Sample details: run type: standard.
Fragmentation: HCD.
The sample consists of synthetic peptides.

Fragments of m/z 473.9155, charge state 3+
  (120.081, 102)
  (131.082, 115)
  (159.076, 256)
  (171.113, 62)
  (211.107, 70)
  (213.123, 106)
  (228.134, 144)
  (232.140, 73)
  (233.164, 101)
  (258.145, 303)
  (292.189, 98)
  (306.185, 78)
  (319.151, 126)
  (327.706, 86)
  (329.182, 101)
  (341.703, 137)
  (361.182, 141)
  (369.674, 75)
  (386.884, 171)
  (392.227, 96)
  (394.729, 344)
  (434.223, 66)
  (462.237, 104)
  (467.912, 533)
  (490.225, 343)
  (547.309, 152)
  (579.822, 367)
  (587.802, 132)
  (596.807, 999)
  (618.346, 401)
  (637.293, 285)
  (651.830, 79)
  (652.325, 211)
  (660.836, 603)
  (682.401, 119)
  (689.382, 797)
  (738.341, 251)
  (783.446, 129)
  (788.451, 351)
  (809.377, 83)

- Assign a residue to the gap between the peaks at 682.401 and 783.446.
  The match is threonine (T): gap 101.045, residue mass 101.048.

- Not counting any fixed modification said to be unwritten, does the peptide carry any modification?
  None.

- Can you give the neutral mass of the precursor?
  1418.725 Da; that is (m/z − 1.00728) times 3.

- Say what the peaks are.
  232.14	y(2)
361.18	y(3)
490.23	y(4)
637.29	y(5)
319.15	y(5)++
738.34	y(6)
369.67	y(6)++
809.38	y(7)
596.81	y(10)++
660.84	y(11)++
228.13	b(2)
306.19	b(5)++
682.40	b(6)
341.70	b(6)++
783.45	b(7)
392.23	b(7)++
587.80	y(10)-H2O++
651.83	y(11)-H2O++
652.33	y(11)-NH3++
211.11	b(2)-NH3
467.91	p-H2O+++
120.08	immonium F

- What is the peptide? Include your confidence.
  VQNRIATFEEGR
Reliability: 99%
Other contenders: none in contention